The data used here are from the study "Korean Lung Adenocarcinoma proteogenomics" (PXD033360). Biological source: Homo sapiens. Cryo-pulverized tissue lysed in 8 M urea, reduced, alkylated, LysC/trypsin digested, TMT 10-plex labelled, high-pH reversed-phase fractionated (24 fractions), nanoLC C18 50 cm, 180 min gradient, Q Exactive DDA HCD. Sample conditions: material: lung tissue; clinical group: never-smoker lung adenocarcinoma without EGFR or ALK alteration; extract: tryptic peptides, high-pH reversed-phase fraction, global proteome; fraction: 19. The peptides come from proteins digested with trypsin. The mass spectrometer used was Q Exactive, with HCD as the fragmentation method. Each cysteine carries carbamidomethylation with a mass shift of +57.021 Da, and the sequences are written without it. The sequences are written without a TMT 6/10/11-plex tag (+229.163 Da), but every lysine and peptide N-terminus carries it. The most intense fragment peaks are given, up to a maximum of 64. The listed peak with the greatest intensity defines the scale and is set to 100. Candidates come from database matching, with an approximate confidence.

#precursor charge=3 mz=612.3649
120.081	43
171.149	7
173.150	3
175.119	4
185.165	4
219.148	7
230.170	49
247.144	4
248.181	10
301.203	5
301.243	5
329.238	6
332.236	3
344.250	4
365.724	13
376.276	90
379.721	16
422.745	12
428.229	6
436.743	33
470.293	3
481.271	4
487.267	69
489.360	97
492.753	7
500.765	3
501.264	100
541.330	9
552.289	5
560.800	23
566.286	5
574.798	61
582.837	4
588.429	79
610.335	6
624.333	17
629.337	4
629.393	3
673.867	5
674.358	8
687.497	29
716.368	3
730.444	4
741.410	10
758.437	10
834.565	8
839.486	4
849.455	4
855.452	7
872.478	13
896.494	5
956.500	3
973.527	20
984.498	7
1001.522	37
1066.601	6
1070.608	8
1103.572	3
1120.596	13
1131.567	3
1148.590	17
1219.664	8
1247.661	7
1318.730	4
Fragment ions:
y_1 +K 376.276
y_2 +L 489.360
y_3 +V 588.429
y_4 +V 687.497
y_4++ 344.250
y_5 +F 834.565
b_4 629.393
b_5 +E 758.437
b_5++ 379.721
b_6 +N 872.478
b_6++ 436.743
b_7 +E 1001.522
b_7++ 501.264
b_8 +F 1148.590
b_8++ 574.798
b_9 +V 1247.661
b_9++ 624.333
b_10++ +V 673.867
b_2-NH3 470.293
b_3-NH3 541.330
b_5-NH3 741.410
b_6-NH3 855.452
b_6-NH3++ 428.229
b_7-NH3 984.498
b_7-NH3++ 492.753
b_8-NH3 1131.567
b_8-NH3++ 566.286
a_5 730.444
a_7 973.527
a_8 1120.596
a_9 1219.664
FV-CO internal 219.148
FV internal 247.144
immonium F 120.081
tag ion 230.170
ID: RTAAENEFVVLK
ID confidence: very strong
Modified residues: only the fixed ones
Theoretical neutral mass: 1834.0718 Da
Precursor mass error: +0.6 ppm
Explained intensity: 78%
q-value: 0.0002
Neutral mass: 1834.073 Da
Order not shown by the fragments: R1-A4